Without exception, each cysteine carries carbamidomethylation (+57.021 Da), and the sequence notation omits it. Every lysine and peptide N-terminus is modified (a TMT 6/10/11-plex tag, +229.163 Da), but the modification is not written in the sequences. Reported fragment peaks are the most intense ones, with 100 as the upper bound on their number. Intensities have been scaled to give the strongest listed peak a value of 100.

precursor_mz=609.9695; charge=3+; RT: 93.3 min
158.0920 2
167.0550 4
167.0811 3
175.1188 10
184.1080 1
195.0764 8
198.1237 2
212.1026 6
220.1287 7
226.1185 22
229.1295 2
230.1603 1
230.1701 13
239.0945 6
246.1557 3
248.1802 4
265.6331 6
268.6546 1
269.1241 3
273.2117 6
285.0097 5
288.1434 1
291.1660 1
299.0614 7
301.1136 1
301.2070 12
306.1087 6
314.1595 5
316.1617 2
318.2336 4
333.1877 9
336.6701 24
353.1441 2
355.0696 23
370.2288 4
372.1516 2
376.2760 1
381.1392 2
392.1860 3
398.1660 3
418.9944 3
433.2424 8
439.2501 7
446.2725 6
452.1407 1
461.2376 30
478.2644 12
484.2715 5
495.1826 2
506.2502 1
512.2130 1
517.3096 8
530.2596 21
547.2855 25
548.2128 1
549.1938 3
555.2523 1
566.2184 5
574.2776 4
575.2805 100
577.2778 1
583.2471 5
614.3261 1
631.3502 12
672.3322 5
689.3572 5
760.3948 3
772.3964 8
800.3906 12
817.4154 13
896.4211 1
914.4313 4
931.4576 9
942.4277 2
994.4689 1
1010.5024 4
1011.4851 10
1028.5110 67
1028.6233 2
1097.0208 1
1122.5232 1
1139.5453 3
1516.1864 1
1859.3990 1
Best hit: ACNPQPNGENAISAR 99%
Calculated mass: 1826.8896 Da
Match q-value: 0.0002
Protein match: Putative phospholipase B-like 2 (PLBD2, Q8NHP8)
Protein's organism: Homo sapiens
Precursor neutral mass: 1826.887 Da
Stretches of unproven order: none
Fragment matches:
m/z 158.0920: y1-NH3
m/z 175.1188: y1
m/z 184.1080: internal NP-CO
m/z 198.1237: internal PQ-CO
m/z 212.1026: internal NP
m/z 226.1185: internal PQ
m/z 229.1295: y2-NH3
m/z 230.1701: intact tag
m/z 246.1557: y2
m/z 269.1241: internal PNG
m/z 273.2117: a1
m/z 301.1136: internal NGE
m/z 301.2070: b1
m/z 316.1617: y3-NH3
m/z 333.1877: y3
m/z 372.1516: internal GENA
m/z 398.1660: internal PNGE
m/z 433.2424: a2
m/z 446.2725: y4
m/z 461.2376: b2
m/z 506.2502: y10-NH3²⁺
m/z 512.2130: internal PNGEN
m/z 517.3096: y5
m/z 547.2855: a3
m/z 575.2805: b3
m/z 583.2471: internal PNGENA
m/z 614.3261: y6-NH3
m/z 631.3502: y6
m/z 672.3322: b4
m/z 760.3948: y7
m/z 772.3964: a5
m/z 800.3906: b5
m/z 817.4154: y8
m/z 914.4313: y9-NH3
m/z 931.4576: y9
m/z 994.4689: b7-NH3
m/z 1010.5024: y10-H2O
m/z 1011.4851: b7
m/z 1028.5110: y10
m/z 1139.5453: y11-NH3

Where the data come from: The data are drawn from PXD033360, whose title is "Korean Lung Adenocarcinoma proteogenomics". Sample from Homo sapiens. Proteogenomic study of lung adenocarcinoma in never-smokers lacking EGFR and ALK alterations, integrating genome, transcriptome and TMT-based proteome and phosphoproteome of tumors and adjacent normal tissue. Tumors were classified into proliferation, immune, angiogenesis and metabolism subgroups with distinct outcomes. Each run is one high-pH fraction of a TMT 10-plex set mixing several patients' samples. Sample details: material: lung tissue; clinical group: never-smoker lung adenocarcinoma without EGFR or ALK alteration; extract: tryptic peptides, high-pH reversed-phase fraction, global proteome; fraction: 19. The peptides come from proteins digested with trypsin. The instrument was Q Exactive, and the fragmentation method was HCD.